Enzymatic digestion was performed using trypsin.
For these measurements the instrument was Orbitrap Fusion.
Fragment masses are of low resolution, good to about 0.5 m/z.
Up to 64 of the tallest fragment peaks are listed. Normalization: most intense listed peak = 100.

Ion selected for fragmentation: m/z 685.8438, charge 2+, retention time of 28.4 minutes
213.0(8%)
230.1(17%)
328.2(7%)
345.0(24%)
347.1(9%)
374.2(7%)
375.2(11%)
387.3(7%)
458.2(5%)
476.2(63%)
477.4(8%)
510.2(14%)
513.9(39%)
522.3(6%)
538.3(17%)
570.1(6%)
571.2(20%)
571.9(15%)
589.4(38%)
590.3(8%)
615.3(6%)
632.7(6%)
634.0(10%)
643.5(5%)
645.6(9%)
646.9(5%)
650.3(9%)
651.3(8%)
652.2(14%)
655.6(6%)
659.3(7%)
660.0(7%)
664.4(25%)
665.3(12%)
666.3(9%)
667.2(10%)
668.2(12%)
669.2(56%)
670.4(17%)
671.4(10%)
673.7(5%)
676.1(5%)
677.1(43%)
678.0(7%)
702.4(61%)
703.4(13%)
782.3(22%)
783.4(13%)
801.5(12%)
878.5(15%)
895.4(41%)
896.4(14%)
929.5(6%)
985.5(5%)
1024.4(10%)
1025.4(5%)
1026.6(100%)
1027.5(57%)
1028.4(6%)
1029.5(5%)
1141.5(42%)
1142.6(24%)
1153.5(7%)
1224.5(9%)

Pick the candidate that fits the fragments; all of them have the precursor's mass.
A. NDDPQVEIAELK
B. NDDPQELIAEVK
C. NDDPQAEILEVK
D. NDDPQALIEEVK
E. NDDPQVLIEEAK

Candidate E: NDDPQVLIEEAK.

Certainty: 99%
Peak labels: y9 = 1026.6, y4 = 476.2, y6 = 702.4, y9+i = 1027.5, b6 = 669.2, precursor-H2O^2 = 677.1, y10 = 1141.5, b8 = 895.4, y9^2 = 513.9, y5 = 589.4, y10+i = 1142.6, b3 = 345.0, b7 = 782.3, y5-H2O or y10^2 = 571.2, b2 = 230.1, b8-NH3 = 878.5, b8+i = 896.4, b6-NH3 = 652.2, y6+i = 703.4, y7 = 801.5, b9 = 1024.4, b11 = 1224.5, y3 = 347.1, y5+i = 590.3, b2-NH3 = 213.0, y4+i = 477.4, b10 = 1153.5, y8 = 929.5, b5 = 570.1, b9+i = 1025.4, y4-H2O = 458.2